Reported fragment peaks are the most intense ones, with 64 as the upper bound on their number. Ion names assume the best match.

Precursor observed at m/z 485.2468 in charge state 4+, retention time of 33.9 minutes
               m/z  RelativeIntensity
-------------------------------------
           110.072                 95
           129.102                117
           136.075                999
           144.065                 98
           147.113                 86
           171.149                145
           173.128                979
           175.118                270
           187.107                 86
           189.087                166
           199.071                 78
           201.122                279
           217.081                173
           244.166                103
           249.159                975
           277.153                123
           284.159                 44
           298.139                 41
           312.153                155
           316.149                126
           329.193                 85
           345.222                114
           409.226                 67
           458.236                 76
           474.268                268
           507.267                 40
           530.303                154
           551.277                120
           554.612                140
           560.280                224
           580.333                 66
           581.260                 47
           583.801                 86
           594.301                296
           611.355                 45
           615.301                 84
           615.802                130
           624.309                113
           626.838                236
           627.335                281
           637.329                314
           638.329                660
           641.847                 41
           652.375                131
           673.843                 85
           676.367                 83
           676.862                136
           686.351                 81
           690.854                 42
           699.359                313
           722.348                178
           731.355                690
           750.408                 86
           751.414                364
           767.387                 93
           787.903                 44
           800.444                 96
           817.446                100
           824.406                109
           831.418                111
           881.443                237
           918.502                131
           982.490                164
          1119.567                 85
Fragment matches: 110.072 [Imm-H], 136.075 [Imm-Y], 173.128 [internal IS-CO], 175.118 [y1], 189.087 [internal TS], 201.122 [internal IS], 249.159 [a2], 277.153 [b2], 298.139 [internal SLD-H2O], 316.149 [internal SLD], 507.267 [y4], 530.303 [y5-CH4SO], 551.277 [y10-H2O++], 554.612 [y15+++], 560.280 [y10++], 594.301 [y5], 615.301 [y11-H2O++], 615.802 [y11-NH3++], 624.309 [y11++], 641.847 [y12-CH4SO++], 673.843 [y12++], 699.359 [y13-CH4SO++], 722.348 [y13-H2O++], 731.355 [y13++], 787.903 [y14++], 817.446 [y8-CH4SO], 831.418 [y15++], 881.443 [y8], 918.502 [y9-CH4SO], 982.490 [y9]
Candidates:
1. YISLDVQHTSSISGM(ox)KR [secure, 99%]
Modifications: oxidation on M15
Chemical formula: C82H136N24O28S
Monoisotopic mass: 1936.9677 Da
Mass error: -4.9 ppm
Explained intensity: 61%
Backbone bonds with an ion: 11 of 16
From protein: Intron Large complex component GCFC2 (GCFC2, P16383)
Protein positions: 156-172
Protein's organism: Homo sapiens
Precursor neutral mass: 1936.958 Da
Order not shown by the fragments: Y1-I2, S10-I12, G14-K16

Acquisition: Organism(s): Homo sapiens. Fragmentation technique: HCD.